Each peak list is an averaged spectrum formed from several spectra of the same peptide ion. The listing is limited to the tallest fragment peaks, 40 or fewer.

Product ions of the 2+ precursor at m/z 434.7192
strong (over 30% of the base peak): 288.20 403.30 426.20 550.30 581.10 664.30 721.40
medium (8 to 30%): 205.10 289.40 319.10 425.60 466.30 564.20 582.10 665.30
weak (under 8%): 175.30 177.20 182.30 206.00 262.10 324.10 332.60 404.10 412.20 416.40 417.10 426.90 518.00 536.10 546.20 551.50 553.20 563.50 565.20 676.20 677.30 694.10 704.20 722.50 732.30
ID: FGNFDLR, confident
Modified residues: none
Chemical formula: C40H57N11O11
Calculated mass: 867.4239 Da
Backbone bonds with an ion: 5 of 6
Taxon: Escherichia coli
Stretches of unproven order: L6-R7
Assignments:
288.20 y2
426.20 parent-H2O(2+)
581.10 b5
664.30 y5
550.30 y4
403.30 y3
721.40 y6
564.20 b5-NH3
205.10 b2
582.10 b5 isotope
665.30 y5 isotope
319.10 b3
466.30 b4
722.50 y6 isotope
177.20 a2
565.20 b5-NH3 isotope
404.10 y3 isotope
553.20 a5

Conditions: Sample organism: Escherichia coli. Fragmentation was done with CID. Fragment masses are of low resolution, good to about 0.5 m/z.